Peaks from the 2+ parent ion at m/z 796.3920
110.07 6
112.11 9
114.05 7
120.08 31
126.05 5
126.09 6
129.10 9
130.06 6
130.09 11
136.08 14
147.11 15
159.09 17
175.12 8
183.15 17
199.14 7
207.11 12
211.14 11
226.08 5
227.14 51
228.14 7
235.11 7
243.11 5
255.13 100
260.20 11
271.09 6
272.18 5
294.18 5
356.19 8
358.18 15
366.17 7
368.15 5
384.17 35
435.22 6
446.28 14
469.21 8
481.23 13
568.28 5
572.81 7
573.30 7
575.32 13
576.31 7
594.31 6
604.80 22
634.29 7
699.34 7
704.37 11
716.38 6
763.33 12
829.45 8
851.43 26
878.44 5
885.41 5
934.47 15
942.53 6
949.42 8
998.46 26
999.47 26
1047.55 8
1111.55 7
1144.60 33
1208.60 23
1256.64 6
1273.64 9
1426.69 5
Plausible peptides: {"(+26.02)-IDEPLM(+15.99)FEEWIK": "good, 85%"}
Mass error: +3.4 ppm
Matched intensity: 75%
Neutral mass: 1590.769 Da
Order not fixed by the main ion series: I1-D2
Fragment annotation: y1 = 147.11, y2 = 260.20, y3 = 446.28, y4 = 575.32, y5 = 704.37, y6 = 851.43, y7 = 998.46, y8 = 1111.55, y9 = 1208.60, y9²⁺ = 604.80, b2 = 255.13, b3 = 384.17, b4 = 481.23, b5 = 594.31, y1-H2O = 129.10, y1-NH3 = 130.09, y7-CH4SO = 934.47, y8-CH4SO = 1047.55, y9-CH4SO = 1144.60, y9-CH4SO²⁺ = 572.81, y10-CH4SO = 1273.64, b3-H2O = 366.17, a1 = 112.11, a2 = 227.14, int. PL-CO = 183.15, int. PL = 211.14, int. PLM(+15.99) = 358.18, int. PLM(+15.99)FE = 634.29, int. PLM(+15.99)FEE = 763.33, imm F = 120.08, imm W = 159.09, y9-CH4SO²⁺+i = 573.30, y7+i = 999.47

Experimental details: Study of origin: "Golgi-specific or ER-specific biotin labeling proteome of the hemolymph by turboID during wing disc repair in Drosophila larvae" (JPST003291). Source organism: Drosophila melanogaster. Recorded for this sample: material: larval hemolymph; genotype: fat body Mgat2-V5-TurboID (Golgi-targeted); treatment: wing disc ablation. Digest: trypsin. Mass spectrometer Q Exactive, fragmentation HCD.